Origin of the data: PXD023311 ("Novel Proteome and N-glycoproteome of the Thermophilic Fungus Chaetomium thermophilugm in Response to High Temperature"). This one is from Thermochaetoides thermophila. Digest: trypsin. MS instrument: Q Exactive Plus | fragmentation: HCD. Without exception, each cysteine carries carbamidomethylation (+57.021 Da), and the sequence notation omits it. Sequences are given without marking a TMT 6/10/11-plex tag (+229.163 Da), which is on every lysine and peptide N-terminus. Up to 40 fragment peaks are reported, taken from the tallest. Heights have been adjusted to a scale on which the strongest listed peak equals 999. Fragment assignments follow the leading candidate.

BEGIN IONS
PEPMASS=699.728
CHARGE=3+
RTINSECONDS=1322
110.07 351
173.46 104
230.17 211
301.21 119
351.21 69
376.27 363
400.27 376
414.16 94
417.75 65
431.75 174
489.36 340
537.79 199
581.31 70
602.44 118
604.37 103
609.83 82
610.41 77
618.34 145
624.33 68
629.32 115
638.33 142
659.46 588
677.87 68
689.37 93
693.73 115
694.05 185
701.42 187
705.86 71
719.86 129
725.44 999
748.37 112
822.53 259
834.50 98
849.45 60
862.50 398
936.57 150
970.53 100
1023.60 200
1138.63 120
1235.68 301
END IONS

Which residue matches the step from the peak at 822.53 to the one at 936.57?
The gap equals 114.04 and corresponds to asparagine (N), which has a residue mass of 114.04.

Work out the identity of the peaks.
m/z 376.27: y1 +K
m/z 489.36: y2 +L
m/z 602.44: y3 +L
m/z 659.46: y4 +G
m/z 822.53: y5 +Y
m/z 936.57: y6 +N
m/z 1023.60: y7 +S
m/z 1138.63: y8 +D
m/z 1235.68: y9 +P
m/z 618.34: y9 2+
m/z 849.45: y13 2+
m/z 301.21: b1 +A
m/z 400.27: b2 +V
m/z 610.41: b4 +PL
m/z 725.44: b5 +D
m/z 862.50: b6 +H
m/z 431.75: b6 2+
m/z 537.79: b8 2+ +PD
m/z 581.31: b9 2+ +S
m/z 638.33: b10 2+ +N
m/z 719.86: b11 2+ +Y
m/z 748.37: b12 2+ +G
m/z 609.83: y9-NH3 2+
m/z 677.87: y10-H2O 2+
m/z 629.32: b10-H2O 2+
m/z 834.50: a6
m/z 693.73: prec-H2O 3+
m/z 694.05: prec-NH3 3+
m/z 414.16: int PDSN
m/z 110.07: H immonium
m/z 230.17: whole tag

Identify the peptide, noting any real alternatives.
AVPLDHPDSNYGLLK
Probability: 99%

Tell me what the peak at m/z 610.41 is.
The peak at m/z 610.41 belongs to b4, i.e. the first 4 residues (AVPL), charge 1+.